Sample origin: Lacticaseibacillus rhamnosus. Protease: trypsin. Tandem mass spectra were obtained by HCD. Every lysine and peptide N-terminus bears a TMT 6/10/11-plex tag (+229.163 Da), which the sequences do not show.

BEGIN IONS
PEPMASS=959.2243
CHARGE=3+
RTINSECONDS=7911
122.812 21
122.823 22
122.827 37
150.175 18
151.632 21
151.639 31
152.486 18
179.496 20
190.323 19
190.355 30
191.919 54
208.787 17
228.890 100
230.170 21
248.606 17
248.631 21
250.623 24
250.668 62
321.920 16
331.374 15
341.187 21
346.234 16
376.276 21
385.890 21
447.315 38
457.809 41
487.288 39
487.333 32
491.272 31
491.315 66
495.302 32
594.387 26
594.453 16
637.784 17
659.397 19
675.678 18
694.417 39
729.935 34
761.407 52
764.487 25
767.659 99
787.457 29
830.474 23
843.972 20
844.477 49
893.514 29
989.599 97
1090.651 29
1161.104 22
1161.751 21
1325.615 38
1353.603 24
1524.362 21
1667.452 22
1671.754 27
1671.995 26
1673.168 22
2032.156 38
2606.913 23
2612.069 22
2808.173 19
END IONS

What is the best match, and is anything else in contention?
KVLN(deam)DSSIAANNVTPQGLFAK
Probability: 95%
Alternative assignments: none found

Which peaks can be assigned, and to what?
cleaved tag at 230.170, y1 at 376.276, y2 at 447.315, b4²⁺ at 457.809, y7²⁺ at 495.302, y3 at 594.387, b9²⁺ at 694.417, b10²⁺ at 729.935, y5 at 764.487, b12²⁺ at 843.972, b13²⁺ at 893.514, y7 at 989.599, y8 at 1090.651

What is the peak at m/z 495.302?
At m/z 495.302 the ion is y7²⁺, which denotes the last 7 residues (PQGLFAK), charge 2+.

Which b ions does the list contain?
b4, b9, b10, b12 and b13.

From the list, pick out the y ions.
y1, y2, y3, y5, y7 and y8.